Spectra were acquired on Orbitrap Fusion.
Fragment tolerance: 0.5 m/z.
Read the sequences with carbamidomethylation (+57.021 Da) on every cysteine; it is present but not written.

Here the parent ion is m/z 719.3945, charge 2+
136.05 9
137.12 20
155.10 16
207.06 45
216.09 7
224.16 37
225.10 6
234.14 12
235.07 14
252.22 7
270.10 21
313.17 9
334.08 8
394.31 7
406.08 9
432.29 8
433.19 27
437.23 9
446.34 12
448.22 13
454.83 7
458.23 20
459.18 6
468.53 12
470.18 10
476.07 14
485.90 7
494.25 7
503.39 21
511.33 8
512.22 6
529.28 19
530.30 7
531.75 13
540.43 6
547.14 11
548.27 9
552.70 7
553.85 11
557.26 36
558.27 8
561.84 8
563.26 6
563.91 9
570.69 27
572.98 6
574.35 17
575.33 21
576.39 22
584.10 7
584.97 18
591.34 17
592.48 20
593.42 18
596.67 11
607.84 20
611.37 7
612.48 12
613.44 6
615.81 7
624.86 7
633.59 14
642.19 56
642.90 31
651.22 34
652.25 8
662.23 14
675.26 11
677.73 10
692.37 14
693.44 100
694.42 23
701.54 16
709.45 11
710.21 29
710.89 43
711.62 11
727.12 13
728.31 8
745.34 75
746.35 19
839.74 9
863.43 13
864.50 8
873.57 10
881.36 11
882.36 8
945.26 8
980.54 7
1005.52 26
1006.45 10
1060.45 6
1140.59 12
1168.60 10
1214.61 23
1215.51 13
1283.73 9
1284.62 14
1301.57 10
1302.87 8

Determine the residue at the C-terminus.
Lysine (K).

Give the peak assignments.
136.05 [immonium Y], 137.12 [y1-H2O], 155.10 [y1], 207.06 [b2-NH3], 224.16 [b2], 252.22 [y2-H2O], 270.10 [y2], 433.19 [y3], 458.23 [b4], 459.18 [b4 iso1], 529.28 [a5 or y4-H2O], 547.14 [y4], 557.26 [b5], 558.27 [b5 iso1], 607.84 [y10++], 642.19 [b11++], 693.44 [b6], 694.42 [b6 iso1], 745.34 [y6], 746.35 [y6 iso1], 873.57 [b8-H2O], 881.36 [y7], 980.54 [y8], 1005.52 [b9], 1006.45 [b9 iso1], 1140.59 [a10], 1168.60 [b10], 1214.61 [y10], 1215.51 [y10 iso1], 1283.73 [b11]

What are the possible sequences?
GR(+10)PHVK(+8)PTNYDK(+8)
Probability: 0.99
Alternative assignments: -

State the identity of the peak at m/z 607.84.
The peak at m/z 607.84 belongs to y10++, i.e. the last 10 residues (PHVKPTNYDK), charge 2+.